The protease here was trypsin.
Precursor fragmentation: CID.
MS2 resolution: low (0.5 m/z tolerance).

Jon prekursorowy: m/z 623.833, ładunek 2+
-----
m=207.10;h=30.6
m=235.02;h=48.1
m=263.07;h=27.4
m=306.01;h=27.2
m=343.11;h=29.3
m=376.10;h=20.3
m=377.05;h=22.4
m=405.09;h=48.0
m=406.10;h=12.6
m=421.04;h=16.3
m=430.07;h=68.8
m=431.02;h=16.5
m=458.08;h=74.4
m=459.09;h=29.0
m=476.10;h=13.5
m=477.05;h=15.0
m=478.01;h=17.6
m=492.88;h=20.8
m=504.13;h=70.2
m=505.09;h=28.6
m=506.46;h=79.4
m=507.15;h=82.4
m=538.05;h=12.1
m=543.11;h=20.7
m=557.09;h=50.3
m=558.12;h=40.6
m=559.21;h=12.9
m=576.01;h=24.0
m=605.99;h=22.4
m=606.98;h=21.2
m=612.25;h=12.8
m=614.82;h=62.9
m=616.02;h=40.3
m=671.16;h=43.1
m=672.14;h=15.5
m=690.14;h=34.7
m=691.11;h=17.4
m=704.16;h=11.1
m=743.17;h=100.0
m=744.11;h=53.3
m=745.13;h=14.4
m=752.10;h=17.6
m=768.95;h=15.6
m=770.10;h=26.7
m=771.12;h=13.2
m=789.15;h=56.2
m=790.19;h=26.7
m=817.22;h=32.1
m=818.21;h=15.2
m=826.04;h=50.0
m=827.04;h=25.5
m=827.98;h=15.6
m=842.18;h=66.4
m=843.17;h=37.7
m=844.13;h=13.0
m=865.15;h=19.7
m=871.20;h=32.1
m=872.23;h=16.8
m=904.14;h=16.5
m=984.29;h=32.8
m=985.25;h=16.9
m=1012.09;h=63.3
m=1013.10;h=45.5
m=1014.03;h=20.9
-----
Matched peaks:
343.11 y3
458.08 y4
557.09 y5
743.17 y6
842.18 y7
1012.09 y9
235.02 b2
306.01 b3
405.09 b4
504.13 b5
690.14 b6
789.15 b7
904.14 b8
207.10 a2
377.05 a4
614.82 precursor-H2O++
406.10 b4 13C
459.09 y4 13C
505.09 b5 13C
691.11 b6 13C
744.11 y6 13C
790.19 b7 13C
843.17 y7 13C
1013.10 y9 13C
Suggested sequence: AYAVVWVDPAR
Confidence: 0.99
Runners-up: none
Calculated monoisotopic mass: 1245.6506 Da
Explained intensity: 50%
Cleavages seen: 7 of 10